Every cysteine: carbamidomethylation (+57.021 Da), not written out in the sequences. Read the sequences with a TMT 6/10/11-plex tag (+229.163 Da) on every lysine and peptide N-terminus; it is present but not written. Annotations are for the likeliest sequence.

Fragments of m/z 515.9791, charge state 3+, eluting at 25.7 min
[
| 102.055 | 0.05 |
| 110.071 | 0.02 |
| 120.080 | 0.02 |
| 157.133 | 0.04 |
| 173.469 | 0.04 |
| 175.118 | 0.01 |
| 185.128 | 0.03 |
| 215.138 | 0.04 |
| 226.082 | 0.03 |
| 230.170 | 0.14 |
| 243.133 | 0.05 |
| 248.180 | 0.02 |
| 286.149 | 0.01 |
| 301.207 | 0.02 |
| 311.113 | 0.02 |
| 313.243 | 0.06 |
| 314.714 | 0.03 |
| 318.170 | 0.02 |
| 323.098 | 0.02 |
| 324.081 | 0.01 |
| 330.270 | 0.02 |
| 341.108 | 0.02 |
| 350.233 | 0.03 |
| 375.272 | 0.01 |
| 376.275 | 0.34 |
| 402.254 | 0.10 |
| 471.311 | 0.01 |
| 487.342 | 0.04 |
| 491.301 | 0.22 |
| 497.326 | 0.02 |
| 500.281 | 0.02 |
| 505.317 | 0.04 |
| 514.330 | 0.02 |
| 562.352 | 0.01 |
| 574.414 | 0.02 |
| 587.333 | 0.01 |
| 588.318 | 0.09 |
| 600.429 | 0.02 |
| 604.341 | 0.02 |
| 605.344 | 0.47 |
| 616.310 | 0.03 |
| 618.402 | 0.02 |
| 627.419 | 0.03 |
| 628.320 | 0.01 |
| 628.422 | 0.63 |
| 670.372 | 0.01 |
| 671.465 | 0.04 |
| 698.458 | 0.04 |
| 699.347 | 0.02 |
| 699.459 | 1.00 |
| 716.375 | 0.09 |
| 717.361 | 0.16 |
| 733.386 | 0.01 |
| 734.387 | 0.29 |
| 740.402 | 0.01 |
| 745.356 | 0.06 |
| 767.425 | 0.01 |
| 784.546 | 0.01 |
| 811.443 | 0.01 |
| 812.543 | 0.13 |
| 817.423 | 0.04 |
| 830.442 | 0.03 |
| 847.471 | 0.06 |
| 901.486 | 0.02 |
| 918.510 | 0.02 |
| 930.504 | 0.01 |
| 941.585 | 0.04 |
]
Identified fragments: 376.275 is y1 +K; 491.301 is y2 +D; 605.344 is y3 +N; 734.387 is y4 +E; 847.471 is y5 +L; 918.510 is y6 +A; 301.207 is b1 +A; 402.254 is b2 +T; 628.422 is b4 +IL; 699.459 is b5 +A; 812.543 is b6 +L; 941.585 is b7 +E; 587.333 is y3-H2O; 588.318 is y3-NH3; 716.375 is y4-H2O; 717.361 is y4-NH3; 830.442 is y5-NH3; 901.486 is y6-NH3; 497.326 is b3-H2O; 487.342 is a3; 600.429 is a4; 671.465 is a5; 784.546 is a6; 157.133 is internal LA-CO; 185.128 is internal LA; 215.138 is internal TI; 243.133 is internal LE; 102.055 is imm. E; 230.170 is cleaved tag
Peptide: ATILALENDK (prob. 99%)
Elemental formula: C63[13C]8H122N14[15N]2O21
Calculated mass: 1544.9180 Da
Intensity explained: 83%
From protein: Uncharacterized protein (CTHT_0003400, G0RZL7)
Location: 148-157
Neutral mass: 1544.915 Da
Stretches of unproven order: none

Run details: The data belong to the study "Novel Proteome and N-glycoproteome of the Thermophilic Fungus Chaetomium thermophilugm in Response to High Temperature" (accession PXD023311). Sampled organism(s): Thermochaetoides thermophila. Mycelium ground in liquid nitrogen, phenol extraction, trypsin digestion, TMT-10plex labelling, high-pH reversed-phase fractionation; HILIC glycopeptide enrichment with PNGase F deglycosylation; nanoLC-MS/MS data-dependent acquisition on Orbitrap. Sample conditions: strain: CGMCC 3.17990; material: mycelium; medium: CCM medium; time: 3 days growth; temperature: 30, 50 and 55 °C mixed in one TMT set; fraction: 1. The proteins underwent trypsin digestion. How were the spectra acquired? On Q Exactive Plus, using HCD.